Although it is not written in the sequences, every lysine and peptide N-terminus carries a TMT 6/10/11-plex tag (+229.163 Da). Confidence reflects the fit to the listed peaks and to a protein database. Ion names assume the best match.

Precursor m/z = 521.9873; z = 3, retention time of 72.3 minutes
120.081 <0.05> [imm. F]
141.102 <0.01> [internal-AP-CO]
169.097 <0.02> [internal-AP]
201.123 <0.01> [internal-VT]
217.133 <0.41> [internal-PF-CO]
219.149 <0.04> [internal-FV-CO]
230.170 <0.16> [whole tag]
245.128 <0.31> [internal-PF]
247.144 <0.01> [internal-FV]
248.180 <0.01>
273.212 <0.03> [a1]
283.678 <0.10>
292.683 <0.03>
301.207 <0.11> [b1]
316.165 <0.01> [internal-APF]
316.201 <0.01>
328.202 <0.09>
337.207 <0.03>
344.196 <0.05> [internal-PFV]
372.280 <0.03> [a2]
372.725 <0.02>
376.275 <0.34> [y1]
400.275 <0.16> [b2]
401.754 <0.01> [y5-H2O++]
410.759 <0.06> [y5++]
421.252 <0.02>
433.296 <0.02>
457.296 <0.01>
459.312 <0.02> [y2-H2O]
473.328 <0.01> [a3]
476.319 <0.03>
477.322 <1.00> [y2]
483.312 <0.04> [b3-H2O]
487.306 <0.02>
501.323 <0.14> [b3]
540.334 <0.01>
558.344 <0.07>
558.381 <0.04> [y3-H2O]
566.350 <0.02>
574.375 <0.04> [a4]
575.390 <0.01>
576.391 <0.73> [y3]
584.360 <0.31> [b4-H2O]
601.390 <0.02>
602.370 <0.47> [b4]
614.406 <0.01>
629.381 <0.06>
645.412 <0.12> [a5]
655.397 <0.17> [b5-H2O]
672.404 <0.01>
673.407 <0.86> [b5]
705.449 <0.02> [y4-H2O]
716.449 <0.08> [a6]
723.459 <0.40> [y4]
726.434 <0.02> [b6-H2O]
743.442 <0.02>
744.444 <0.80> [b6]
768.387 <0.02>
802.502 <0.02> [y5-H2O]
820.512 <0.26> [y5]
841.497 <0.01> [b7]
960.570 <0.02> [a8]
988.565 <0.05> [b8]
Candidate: AVTTAAPFVTK, probability 99%
Chemical formula: C67[13C]8H124N14[15N]2O19
Monoisotopic mass: 1562.9438 Da
Error: -2.4 ppm
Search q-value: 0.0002
Order not fixed by the main ion series: none

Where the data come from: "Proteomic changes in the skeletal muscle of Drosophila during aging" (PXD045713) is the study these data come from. The biological source of the sample is Drosophila melanogaster. Experimental condition: run type: fraction series; strain: w1118; material: thorax (skeletal muscle), male; mixed conditions: age 1 week and 8 weeks; fraction: 5. Protein cleavage by trypsin. Fragment spectra were generated by HCD and measured on Orbitrap Fusion.